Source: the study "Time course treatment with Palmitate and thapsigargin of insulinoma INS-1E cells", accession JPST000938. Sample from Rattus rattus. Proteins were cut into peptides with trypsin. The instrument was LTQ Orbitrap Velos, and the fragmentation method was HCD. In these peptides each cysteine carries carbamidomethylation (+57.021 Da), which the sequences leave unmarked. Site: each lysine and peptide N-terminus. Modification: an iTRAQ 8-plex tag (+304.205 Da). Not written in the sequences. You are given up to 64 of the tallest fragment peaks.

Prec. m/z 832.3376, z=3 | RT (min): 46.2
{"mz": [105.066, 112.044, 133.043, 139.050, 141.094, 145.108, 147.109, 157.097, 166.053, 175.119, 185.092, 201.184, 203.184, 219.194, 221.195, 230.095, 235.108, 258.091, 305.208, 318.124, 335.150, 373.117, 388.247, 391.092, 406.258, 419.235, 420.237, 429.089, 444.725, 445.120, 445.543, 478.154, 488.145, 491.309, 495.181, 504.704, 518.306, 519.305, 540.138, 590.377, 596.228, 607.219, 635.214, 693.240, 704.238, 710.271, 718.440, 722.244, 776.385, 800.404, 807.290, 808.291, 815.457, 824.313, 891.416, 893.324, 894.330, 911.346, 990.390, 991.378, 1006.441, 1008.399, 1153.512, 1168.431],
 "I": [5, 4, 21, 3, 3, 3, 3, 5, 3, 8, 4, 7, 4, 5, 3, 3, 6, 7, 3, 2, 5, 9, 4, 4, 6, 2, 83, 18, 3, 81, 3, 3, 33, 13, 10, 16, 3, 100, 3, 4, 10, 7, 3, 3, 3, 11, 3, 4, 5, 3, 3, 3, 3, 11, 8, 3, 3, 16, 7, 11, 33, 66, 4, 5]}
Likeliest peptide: DVPCDDFSSCPSNNTCCR
Estimated probability: 99%
Molecular formula: C90[13C]7H151N30[15N]O38S4
Mass error: -0.6 ppm
Intensity explained: 74%
Backbone bonds with an ion: 15 of 17
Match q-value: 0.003
Source protein: Progranulin (Grn, P23785)
Cleavage: one end was not made by the enzyme
Peak assignments: y1 175.12; y2 335.15; y3 495.18; y4 596.23; y5 710.27; y6 824.31; y7 911.35; y8 1008.40; y8²⁺ 504.70; y9 1168.43; b1 420.24; b2 519.31; b4 776.39; b5 891.42; b6 1006.44; b7 1153.51; y2-NH3 318.12; y3-NH3 478.15; y5-NH3 693.24; y6-NH3 807.29; y8-H2O 990.39; y8-NH3 991.38; a2 491.31; int. PS-CO 157.10; int. PS 185.09; int. PC-CO 230.10; int. FS 235.11; int. PC 258.09; int. PCD 373.12; int. CDD 391.09; int. PCDD 488.15; int. PCDDF 635.21; int. PCDDFS 722.24; immonium C(cam) 133.04; cleaved tag 305.21; y6-NH3 iso1 808.29